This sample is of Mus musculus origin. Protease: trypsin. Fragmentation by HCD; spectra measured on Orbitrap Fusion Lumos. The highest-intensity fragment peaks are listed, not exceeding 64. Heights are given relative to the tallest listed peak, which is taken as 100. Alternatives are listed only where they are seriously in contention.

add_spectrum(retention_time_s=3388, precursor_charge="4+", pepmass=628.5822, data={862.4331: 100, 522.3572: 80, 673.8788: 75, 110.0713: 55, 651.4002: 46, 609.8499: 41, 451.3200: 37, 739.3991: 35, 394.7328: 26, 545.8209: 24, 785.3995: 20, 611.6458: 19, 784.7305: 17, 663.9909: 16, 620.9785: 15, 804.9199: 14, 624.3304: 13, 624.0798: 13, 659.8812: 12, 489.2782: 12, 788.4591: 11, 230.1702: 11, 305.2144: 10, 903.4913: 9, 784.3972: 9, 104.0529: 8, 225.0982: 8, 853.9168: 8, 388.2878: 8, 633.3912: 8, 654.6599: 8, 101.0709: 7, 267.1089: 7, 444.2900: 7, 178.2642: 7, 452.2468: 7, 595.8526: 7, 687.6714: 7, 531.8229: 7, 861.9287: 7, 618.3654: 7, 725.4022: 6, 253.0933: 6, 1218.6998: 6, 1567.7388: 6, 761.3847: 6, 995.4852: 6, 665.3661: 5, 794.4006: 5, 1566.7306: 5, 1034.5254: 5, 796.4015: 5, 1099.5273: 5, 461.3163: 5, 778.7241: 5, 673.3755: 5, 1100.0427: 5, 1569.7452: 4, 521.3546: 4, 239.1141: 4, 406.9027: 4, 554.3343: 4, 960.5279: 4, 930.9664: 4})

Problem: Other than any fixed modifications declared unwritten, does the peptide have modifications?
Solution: Yes, the peptide carries a TMTpro tag on the N-terminus and a TMTpro tag on K16.

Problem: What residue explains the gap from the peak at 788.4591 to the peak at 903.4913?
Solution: The step is 115.0322; aspartate (D) has residue mass 115.0269 and matches it.

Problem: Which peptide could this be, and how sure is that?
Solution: [TMTpro]-RPFSQGLQQMMDHEAK[TMTpro] [99%]

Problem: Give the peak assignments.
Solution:
m/z 101.07: Imm-Q
m/z 104.05: Imm-M
m/z 110.07: Imm-H
m/z 225.10: int(DH-CO)
m/z 239.11: int(HE-CO)
m/z 253.09: int(DH)
m/z 267.11: int(HE)
m/z 305.21: intact tag
m/z 394.73: y4++
m/z 451.32: y1
m/z 452.25: y5++
m/z 461.32: b1
m/z 489.28: b6++
m/z 522.36: y2
m/z 545.82: b7++
m/z 609.85: b8++
m/z 620.98: b13+++
m/z 624.08: parent-H2O++++
m/z 624.33: parent-NH3++++
m/z 633.39: y3-H2O
m/z 651.40: y3
m/z 663.99: b14+++
m/z 665.37: b9-NH3++
m/z 673.88: b9++
m/z 687.67: b15+++
m/z 739.40: b10++
m/z 788.46: y4
m/z 796.40: y11++
m/z 804.92: b11++
m/z 853.92: b12-NH3++
m/z 862.43: b12++
m/z 903.49: y5
m/z 930.97: b13++
m/z 960.53: b6-NH3
m/z 995.49: b14++
m/z 1034.53: y6
m/z 1218.70: b8

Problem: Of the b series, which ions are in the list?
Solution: b1, b6, b7, b8, b9, b10, b11, b12, b13, b14 and b15.

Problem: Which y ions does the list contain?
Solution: y1, y2, y3, y4, y5, y6 and y11.

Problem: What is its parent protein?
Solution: Mitochondrial inner membrane m-AAA protease component paraplegin (Spg7, Q3ULF4), residues 689 to 704.